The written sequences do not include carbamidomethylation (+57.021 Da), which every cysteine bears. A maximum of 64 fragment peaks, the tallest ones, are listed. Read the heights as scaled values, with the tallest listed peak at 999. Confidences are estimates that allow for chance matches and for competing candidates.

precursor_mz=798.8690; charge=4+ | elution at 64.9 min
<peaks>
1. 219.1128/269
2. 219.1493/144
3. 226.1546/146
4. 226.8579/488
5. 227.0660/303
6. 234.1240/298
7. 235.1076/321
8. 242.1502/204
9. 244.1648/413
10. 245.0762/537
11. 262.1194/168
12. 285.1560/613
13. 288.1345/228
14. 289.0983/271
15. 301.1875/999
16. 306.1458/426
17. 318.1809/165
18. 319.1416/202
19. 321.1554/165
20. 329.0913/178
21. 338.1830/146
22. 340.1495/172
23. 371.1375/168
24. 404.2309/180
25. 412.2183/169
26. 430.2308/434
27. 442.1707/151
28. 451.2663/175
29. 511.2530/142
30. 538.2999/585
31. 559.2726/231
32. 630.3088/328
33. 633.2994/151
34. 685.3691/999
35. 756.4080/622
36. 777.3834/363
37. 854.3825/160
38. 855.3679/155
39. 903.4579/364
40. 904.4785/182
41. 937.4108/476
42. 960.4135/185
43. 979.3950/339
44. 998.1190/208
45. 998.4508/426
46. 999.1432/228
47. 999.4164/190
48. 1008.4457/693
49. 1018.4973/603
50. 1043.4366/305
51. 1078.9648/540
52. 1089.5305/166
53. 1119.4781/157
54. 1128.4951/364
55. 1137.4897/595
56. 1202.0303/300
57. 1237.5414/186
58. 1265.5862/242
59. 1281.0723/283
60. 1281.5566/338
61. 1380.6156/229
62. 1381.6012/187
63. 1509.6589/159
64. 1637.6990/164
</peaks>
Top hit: TVLGNFSAFVAKCCGAEDKEACFAEEGPK
Match confidence: confident
PTMs: only the fixed ones; Molecular formula: C137H210N36O46S3; Monoisotopic mass: 3191.4362 Da; Mass error: +3.3 ppm; Source protein: Albumin (ALB, A0A3Q2I2E9); Protein positions: 606-634; Organism: Equus caballus; Measured neutral mass: 3191.447 Da; Stretches of unproven order: T1-V2, G4-F6, G15-A16, P28-K29
Peak labels:
m/z 244.1648: y2
m/z 301.1875: y3
m/z 430.2308: y4
m/z 559.2726: y5
m/z 630.3088: y6
m/z 777.3834: y7
m/z 937.4108: y8
m/z 1008.4457: y9
m/z 1137.4897: y10
m/z 1265.5862: y11
m/z 633.2994: y11^2+
m/z 1380.6156: y12
m/z 1509.6589: y13
m/z 1637.6990: y15
m/z 979.3950: y17^2+
m/z 1043.4366: y18^2+
m/z 1078.9648: y19^2+
m/z 1128.4951: y20^2+
m/z 1202.0303: y21^2+
m/z 1237.5414: y22^2+
m/z 1281.0723: y23^2+
m/z 854.3825: y23^3+
m/z 960.4135: y26^3+
m/z 998.1190: y27^3+
m/z 226.1546: y2-H2O
m/z 412.2183: y4-H2O
m/z 1119.4781: y10-H2O
m/z 219.1128: AF internal
m/z 227.0660: ED-H2O internal
m/z 234.1240: NF-CO internal
m/z 235.1076: FS internal
m/z 245.0762: ED internal
m/z 262.1194: NF internal
m/z 285.1560: LGN internal
m/z 288.1345: FSA-H2O internal
m/z 289.0983: CGA internal
m/z 306.1458: FSA internal
m/z 318.1809: AFV internal
m/z 319.1416: GNF internal
m/z 998.4508: y27^3+ isotope

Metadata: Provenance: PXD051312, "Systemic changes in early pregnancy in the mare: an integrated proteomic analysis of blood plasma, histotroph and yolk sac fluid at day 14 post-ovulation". Sample origin: Equus caballus. Sample conditions: health: non-pregnant; time: day 14 post-ovulation. Proteins were subjected to digestion with trypsin. Fragmentation | HCD.